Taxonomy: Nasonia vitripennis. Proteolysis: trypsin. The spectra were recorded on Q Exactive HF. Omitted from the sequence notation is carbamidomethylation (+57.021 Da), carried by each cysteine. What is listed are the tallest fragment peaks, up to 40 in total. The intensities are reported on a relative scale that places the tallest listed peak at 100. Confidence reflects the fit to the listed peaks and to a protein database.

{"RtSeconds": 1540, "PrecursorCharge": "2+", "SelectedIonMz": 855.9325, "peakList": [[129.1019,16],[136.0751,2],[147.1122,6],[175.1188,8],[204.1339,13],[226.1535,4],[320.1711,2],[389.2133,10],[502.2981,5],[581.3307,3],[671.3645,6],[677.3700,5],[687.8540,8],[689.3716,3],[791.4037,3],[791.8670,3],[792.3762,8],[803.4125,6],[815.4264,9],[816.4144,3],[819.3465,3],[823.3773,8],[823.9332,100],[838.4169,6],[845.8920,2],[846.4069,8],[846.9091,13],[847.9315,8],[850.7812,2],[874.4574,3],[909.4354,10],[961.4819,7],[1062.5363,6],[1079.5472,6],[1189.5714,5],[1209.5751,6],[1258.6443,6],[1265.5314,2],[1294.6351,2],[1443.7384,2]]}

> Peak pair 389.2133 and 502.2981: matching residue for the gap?
A gap of 113.0848 fits leucine or isoleucine (L/I), residue mass 113.0841.

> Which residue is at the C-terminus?
Lysine, written K.

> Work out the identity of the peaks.
129.1019 y1-H2O | 136.0751 imm Y | 147.1122 y1 | 204.1339 y2 | 320.1711 b2 | 389.2133 y4 | 502.2981 y5 | 671.3645 b5-H2O | 689.3716 b5 | 803.4125 b6 | 823.9332 precursor-CH4SO++ | 874.4574 b7 | 961.4819 b8 | 1062.5363 b9 | 1209.5751 b10 | 1258.6443 b11-CH4SO | 1443.7384 b13-CH4SO

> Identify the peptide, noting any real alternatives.
YRQQLNASTM[+15.9949]LGQGK, probability 0.99

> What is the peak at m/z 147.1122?
The peak at m/z 147.1122 belongs to y1, i.e. the last residue (K), charge 1+.

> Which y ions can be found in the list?
y1, y2, y4 and y5.